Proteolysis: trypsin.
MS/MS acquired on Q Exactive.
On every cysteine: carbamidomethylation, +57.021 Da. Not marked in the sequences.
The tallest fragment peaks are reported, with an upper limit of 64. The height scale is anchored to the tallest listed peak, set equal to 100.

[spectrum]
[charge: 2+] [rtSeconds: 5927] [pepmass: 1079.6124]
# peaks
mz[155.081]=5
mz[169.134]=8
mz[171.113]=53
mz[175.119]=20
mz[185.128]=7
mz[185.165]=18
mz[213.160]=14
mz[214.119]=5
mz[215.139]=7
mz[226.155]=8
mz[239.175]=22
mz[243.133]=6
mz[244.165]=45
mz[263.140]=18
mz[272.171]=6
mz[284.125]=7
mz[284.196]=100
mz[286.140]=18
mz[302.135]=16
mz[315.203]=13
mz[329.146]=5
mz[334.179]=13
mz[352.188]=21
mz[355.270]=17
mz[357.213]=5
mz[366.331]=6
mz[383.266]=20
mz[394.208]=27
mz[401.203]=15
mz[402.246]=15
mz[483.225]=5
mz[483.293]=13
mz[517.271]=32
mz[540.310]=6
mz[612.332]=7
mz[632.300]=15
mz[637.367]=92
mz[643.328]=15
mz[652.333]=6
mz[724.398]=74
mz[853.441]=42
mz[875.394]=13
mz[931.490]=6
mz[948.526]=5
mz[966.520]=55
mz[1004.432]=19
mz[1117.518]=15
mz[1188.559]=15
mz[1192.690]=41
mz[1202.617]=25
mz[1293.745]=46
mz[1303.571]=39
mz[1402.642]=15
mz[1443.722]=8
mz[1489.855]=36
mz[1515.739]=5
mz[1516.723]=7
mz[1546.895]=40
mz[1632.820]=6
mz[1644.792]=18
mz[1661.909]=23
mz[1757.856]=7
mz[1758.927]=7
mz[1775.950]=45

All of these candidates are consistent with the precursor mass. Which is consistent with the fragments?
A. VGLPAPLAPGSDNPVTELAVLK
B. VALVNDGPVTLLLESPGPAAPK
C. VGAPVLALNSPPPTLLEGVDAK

B = VALVNDGPVTLLLESPGPAAPK. Totals of matched b and y ions: 0 for A, 18 for B and 0 for C.

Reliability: near certain, 99%
Marked peaks: 244.165 [y(2)], 315.203 [y(3)], 483.293 [y(5)], 540.310 [y(6)], 637.367 [y(7)], 724.398 [y(8)], 853.441 [y(9)], 1293.745 [y(13)], 1489.855 [y(15)], 1546.895 [y(16)], 1661.909 [y(17)], 1775.950 [y(18)], 171.113 [b(2)], 284.196 [b(3)], 383.266 [b(4)], 612.332 [b(6)], 966.520 [b(10)], 1192.690 [b(12)], 226.155 [y(2)-H2O], 1758.927 [y(18)-NH3], 652.333 [b(7)-NH3], 948.526 [b(10)-H2O], 355.270 [a(4)], 155.081 [GP internal], 185.128 [AL internal], 185.165 [LV-CO internal], 213.160 [LV internal], 214.119 [VN internal], 215.139 [TL internal], 243.133 [LE internal], 329.146 [VND internal], 394.208 [PGPAA internal]